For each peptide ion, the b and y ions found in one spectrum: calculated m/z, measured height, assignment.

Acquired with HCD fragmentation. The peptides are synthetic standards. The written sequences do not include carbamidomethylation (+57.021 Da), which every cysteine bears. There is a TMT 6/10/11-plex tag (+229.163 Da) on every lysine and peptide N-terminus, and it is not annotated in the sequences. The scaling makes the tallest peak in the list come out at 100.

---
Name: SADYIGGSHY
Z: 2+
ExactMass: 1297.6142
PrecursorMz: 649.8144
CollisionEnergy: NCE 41
peak_mz: [317.202, 319.140, 388.239, 406.172, 463.194, 503.266, 520.215, 633.299, 666.330, 779.414, 836.435, 893.457, 980.489]
intensity: [8.0, 19.0, 7.0, 2.0, 2.0, 100.0, 4.0, 1.0, 62.0, 15.0, 14.0, 17.0, 7.0]
annotation: ["b1", "y2", "b2", "y3", "y4", "b3", "y5", "y6", "b4", "b5", "b6", "b7", "b8"]

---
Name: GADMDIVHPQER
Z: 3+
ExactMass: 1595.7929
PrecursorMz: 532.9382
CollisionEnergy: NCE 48
peak_mz: [175.119, 265.140, 287.192, 304.162, 333.670, 358.229, 432.220, 473.256, 529.273, 604.296, 666.332, 719.323, 765.400, 832.407, 931.476]
intensity: [26.0, 2.0, 6.0, 7.0, 1.0, 8.0, 7.0, 63.0, 54.0, 12.0, 9.0, 100.0, 4.0, 7.0, 1.0]
annotation: ["y1", "y4²⁺", "b1", "y2", "y5²⁺", "b2", "y3", "b3", "y4", "b4", "y5", "b5", "y6", "b6", "b7"]

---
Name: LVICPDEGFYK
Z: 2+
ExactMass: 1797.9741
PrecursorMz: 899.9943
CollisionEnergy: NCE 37
peak_mz: [343.254, 376.276, 442.323, 539.339, 542.779, 555.407, 686.407, 715.437, 743.429, 872.472, 927.517, 987.498, 1056.560, 1084.551, 1113.581, 1244.582, 1260.650, 1357.666, 1423.713, 1456.734]
intensity: [94.0, 35.0, 100.0, 30.0, 2.0, 47.0, 11.0, 27.0, 28.0, 30.0, 13.0, 6.0, 5.0, 46.0, 5.0, 20.0, 4.0, 12.0, 1.0, 8.0]
annotation: ["b1", "y1", "b2", "y2", "y7²⁺", "b3", "y3", "b4", "y4", "y5", "b6", "y6", "b7", "y7", "b8", "y8", "b9", "y9", "b10", "y10"]

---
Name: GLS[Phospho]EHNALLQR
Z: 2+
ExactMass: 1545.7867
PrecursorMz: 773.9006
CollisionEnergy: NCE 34
peak_mz: [175.119, 287.192, 303.178, 400.276, 416.262, 474.213, 509.731, 529.346, 566.273, 600.383, 714.426, 851.485, 980.527]
intensity: [100.0, 59.0, 19.0, 48.0, 19.0, 18.0, 15.0, 19.0, 9.0, 28.0, 39.0, 56.0, 26.0]
annotation: ["y1", "b1", "y2", "b2", "y3", "b6²⁺", "b7²⁺", "y4", "b8²⁺", "y5", "y6", "y7", "y8"]

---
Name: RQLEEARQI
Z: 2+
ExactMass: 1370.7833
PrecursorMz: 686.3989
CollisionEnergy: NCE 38
peak_mz: [260.160, 378.732, 386.271, 416.262, 443.253, 478.772, 487.299, 514.330, 556.822, 616.341, 620.852, 627.414, 745.384, 756.457, 858.468, 885.499, 956.536, 986.527, 1112.637]
intensity: [7.0, 5.0, 35.0, 5.0, 11.0, 5.0, 87.0, 6.0, 100.0, 28.0, 32.0, 5.0, 7.0, 24.0, 13.0, 45.0, 7.0, 25.0, 2.0]
annotation: ["y2", "b4²⁺", "b1", "y3", "b5²⁺", "b6²⁺", "y4", "b2", "b7²⁺", "y5", "b8²⁺", "b3", "y6", "b4", "y7", "b5", "b6", "y8", "b7"]

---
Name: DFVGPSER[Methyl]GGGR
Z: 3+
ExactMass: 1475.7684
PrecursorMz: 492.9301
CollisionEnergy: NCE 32
peak_mz: [258.654, 345.197, 346.183, 492.266, 493.262, 566.797, 591.334, 648.355]
intensity: [1.0, 1.0, 1.0, 4.0, 100.0, 3.0, 1.0, 2.0]
annotation: ["y5²⁺", "b1", "y4", "b2", "y10²⁺", "y11²⁺", "b3", "b4"]

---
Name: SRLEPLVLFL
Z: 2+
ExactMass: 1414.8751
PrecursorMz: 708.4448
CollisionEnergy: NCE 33
peak_mz: [132.102, 279.170, 392.254, 406.745, 463.287, 512.821, 569.363, 642.898, 701.460, 715.430, 925.567, 1024.635, 1137.719]
intensity: [1.0, 26.0, 2.0, 1.0, 14.0, 58.0, 100.0, 42.0, 1.0, 5.0, 4.0, 13.0, 13.0]
annotation: ["y1", "y2", "y3", "b5²⁺", "b6²⁺", "b7²⁺", "b8²⁺", "b9²⁺", "y6", "b4", "b6", "b7", "b8"]

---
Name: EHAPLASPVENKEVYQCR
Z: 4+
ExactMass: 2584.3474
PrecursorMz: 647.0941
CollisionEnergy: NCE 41
peak_mz: [175.119, 248.639, 284.158, 332.684, 335.150, 359.213, 389.226, 424.745, 463.208, 496.272, 566.322, 567.309, 606.324, 626.271, 663.345, 664.362, 725.340, 727.867, 777.401, 825.927, 848.483, 854.383, 869.443, 904.962, 961.504]
intensity: [14.0, 28.0, 29.0, 28.0, 3.0, 29.0, 15.0, 2.0, 2.0, 67.0, 4.0, 100.0, 5.0, 8.0, 15.0, 5.0, 7.0, 19.0, 14.0, 40.0, 4.0, 4.0, 15.0, 14.0, 4.0]
annotation: ["y1", "b2²⁺", "b3²⁺", "b4²⁺", "y2", "b1", "b5²⁺", "b6²⁺", "y3", "b2", "b9²⁺", "b3", "y7²⁺", "y4", "y8²⁺", "b4", "y5", "y9²⁺", "y10²⁺", "y11²⁺", "b6", "y6", "y12²⁺", "y13²⁺", "y14²⁺"]